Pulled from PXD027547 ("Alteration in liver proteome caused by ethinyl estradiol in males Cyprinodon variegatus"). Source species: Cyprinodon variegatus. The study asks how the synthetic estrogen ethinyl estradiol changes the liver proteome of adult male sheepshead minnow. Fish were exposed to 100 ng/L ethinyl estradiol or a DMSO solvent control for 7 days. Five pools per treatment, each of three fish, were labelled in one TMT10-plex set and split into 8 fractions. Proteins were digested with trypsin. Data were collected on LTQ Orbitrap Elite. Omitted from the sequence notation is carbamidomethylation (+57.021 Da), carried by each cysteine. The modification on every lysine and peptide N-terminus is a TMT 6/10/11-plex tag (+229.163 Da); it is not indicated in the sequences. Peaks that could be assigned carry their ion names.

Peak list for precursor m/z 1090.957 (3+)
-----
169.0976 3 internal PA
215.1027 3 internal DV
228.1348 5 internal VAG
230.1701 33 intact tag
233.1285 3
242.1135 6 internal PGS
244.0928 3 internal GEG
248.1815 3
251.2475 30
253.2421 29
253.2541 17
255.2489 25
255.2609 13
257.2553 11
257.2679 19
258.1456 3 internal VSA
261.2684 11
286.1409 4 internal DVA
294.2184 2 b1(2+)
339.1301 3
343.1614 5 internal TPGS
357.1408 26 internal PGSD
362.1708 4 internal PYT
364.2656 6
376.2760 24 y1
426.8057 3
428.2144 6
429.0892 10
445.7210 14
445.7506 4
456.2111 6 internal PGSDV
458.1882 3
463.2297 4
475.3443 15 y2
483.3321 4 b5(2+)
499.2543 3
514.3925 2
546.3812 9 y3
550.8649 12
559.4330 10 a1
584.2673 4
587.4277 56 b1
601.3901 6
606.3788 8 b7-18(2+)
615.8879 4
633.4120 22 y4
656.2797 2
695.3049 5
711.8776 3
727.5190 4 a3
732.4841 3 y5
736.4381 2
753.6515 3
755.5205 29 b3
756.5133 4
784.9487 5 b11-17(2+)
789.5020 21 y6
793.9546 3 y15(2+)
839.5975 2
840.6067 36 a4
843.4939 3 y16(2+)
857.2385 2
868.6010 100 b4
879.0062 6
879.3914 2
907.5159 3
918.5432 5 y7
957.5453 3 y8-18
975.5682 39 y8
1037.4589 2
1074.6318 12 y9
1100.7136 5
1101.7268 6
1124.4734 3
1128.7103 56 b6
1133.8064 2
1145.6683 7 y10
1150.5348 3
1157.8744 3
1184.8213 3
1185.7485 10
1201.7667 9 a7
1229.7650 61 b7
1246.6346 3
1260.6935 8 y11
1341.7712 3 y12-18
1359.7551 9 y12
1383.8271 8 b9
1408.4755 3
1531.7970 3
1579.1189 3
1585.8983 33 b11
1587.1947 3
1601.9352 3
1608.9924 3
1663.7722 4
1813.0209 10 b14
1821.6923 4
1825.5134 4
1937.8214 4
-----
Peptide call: KPALPYTPGSDVAGVVDAVGEGVSAVK
Match confidence: very high
Elemental formula: C139[13C]12H247N32[15N]3O44; Share of listed intensity explained: 67%; Protein match: Crystallin, zeta (quinone reductase) (A0A3Q2G0L5); Measured neutral mass: 3269.849 Da; Order not shown by the fragments: P2-A3, P8-G9, S10-D11, A13-G14